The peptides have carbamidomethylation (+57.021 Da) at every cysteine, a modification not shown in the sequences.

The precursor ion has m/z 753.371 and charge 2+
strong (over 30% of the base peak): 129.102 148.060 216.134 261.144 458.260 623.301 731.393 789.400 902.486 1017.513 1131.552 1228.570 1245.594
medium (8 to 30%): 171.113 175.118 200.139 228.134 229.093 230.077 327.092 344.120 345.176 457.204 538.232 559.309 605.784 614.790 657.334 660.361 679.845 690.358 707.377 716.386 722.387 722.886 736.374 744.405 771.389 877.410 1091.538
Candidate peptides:
1. SKELTTEIDNNIE [0.99]
Molecular formula: C62H104N16O27
Theoretical neutral mass: 1504.7257 Da
Matched intensity: 68%
Bond coverage: 11 of 12
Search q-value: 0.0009
Termini: one end was not made by the enzyme
Order not shown by the fragments: S1-K2
Peak labels: 148.060 y1, 200.139 internal NI-CO, 216.134 b2, 228.134 internal NI, 229.093 internal NN, 230.077 internal DN, 261.144 y2, 344.120 internal DNN, 345.176 b3, 457.204 internal IDNN, 458.260 b4, 559.309 b5, 614.790 b11-NH3++, 623.301 b11++, 660.361 b6, 679.845 b12++, 771.389 b7-H2O, 789.400 b7, 902.486 b8, 1017.513 b9, 1131.552 b10, 1228.570 b11-NH3, 1245.594 b11

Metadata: Sample source (organism): Homo sapiens. Sample conditions: material: laser-microdissected glomeruli from FFPE kidney allograft biopsy. Enzymatic digestion was performed using trypsin. Acquisition was done on Orbitrap Fusion Lumos.